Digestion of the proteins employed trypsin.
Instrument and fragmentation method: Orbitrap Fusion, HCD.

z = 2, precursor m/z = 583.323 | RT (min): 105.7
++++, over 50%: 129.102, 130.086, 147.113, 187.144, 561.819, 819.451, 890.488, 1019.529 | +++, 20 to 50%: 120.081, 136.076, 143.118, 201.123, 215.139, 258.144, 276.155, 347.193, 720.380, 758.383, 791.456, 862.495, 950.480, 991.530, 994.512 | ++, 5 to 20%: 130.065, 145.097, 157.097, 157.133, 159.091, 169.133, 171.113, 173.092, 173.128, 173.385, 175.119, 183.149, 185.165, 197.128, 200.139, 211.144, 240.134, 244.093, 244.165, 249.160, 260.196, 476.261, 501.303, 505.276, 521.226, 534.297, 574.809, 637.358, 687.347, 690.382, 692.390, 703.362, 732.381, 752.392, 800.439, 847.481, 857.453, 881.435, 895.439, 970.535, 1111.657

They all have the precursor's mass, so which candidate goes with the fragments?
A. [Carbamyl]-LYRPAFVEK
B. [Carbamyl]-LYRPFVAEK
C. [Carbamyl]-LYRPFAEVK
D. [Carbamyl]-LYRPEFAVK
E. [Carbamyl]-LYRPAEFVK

(B)

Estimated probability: 90%
Assignments:
* 147.113 = y1
* 276.155 = y2
* 347.193 = y3
* 690.382 = y6
* 505.276 = y8^2+
* 157.097 = b1
* 476.261 = b3
* 720.380 = b5
* 819.451 = b6
* 890.488 = b7
* 1019.529 = b8
* 130.086 = y1-NH3
* 258.144 = y2-H2O
* 991.530 = y8-H2O
* 703.362 = b5-NH3
* 129.102 = a1
* 692.390 = a5
* 791.456 = a6
* 862.495 = a7
* 574.809 = precursor-NH3^2+
* 143.118 = internal-VA-CO
* 171.113 = internal-VA
* 120.081 = immonium F
* 136.076 = immonium Y